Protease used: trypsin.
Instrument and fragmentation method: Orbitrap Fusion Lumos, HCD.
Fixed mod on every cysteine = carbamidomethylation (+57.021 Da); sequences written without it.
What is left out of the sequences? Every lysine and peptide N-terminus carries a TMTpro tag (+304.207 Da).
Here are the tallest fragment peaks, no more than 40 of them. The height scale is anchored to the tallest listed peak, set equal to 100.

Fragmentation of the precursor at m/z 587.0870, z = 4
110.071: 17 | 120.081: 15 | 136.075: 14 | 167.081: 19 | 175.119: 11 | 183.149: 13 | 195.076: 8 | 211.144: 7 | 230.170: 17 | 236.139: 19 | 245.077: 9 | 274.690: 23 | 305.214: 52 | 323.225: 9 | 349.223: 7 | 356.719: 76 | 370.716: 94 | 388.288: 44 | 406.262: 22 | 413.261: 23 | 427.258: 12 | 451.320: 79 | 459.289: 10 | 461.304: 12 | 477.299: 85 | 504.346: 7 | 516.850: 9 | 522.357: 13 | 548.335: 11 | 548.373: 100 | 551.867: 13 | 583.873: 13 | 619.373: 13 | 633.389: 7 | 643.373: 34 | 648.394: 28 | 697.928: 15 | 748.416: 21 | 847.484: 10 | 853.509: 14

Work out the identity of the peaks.
183.149 -> PL-CO internal, 211.144 -> PL internal, 274.690 -> y2^2+, 305.214 -> cleaved tag, 406.262 -> b1, 451.320 -> y1, 459.289 -> b2-H2O, 477.299 -> b2, 504.346 -> AK internal, 548.335 -> KD internal, 548.373 -> y2, 583.873 -> y5^2+, 619.373 -> AKD internal, 633.389 -> EAK internal, 643.373 -> b4-H3PO4, 648.394 -> y6^2+, 697.928 -> y7^2+, 748.416 -> EAKD internal, 853.509 -> b6-H3PO4

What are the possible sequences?
TAPS[Phospho]PLVEAKDPK - 99%

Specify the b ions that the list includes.
b1 and b2.

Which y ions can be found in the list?
y1, y2, y5, y6 and y7.

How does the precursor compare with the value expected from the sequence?
Expected m/z 587.0879; deviation -1.5 ppm.